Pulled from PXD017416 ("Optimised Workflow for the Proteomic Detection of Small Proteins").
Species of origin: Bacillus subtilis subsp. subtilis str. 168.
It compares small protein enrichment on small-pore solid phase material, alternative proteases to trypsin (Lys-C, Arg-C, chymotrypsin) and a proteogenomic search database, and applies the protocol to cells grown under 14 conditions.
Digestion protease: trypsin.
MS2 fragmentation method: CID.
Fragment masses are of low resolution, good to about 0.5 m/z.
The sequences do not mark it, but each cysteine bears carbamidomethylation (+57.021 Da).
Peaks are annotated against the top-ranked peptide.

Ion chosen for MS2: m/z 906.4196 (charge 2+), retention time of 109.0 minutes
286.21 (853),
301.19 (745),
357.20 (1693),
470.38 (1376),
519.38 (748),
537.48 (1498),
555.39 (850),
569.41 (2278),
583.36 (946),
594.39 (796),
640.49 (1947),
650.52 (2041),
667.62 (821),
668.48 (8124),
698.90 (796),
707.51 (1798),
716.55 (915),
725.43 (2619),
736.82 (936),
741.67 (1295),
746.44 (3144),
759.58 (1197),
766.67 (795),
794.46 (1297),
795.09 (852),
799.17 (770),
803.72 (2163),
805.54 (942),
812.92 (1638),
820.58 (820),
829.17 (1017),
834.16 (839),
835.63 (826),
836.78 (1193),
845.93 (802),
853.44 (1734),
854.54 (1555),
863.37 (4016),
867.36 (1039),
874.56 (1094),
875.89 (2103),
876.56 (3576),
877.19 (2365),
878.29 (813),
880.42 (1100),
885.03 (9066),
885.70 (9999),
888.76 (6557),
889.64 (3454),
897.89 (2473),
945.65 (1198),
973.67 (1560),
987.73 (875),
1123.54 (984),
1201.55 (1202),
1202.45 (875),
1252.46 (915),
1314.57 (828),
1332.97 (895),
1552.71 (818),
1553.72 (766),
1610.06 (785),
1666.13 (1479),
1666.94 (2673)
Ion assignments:
ion	m/z
b5-H2O	519.38
b5	537.48
y7-H2O	741.67
y7	759.58
y16^2+	803.72
y8	874.56
precursor-H2O^2+	897.89
y9	973.67
y13	1332.97
b15	1552.71
b15 M+1	1553.72
b16	1666.13
ID: (+43.01)-YDTGGSSQVDDELAALK (less likely)
Precursor neutral mass: 1810.825 Da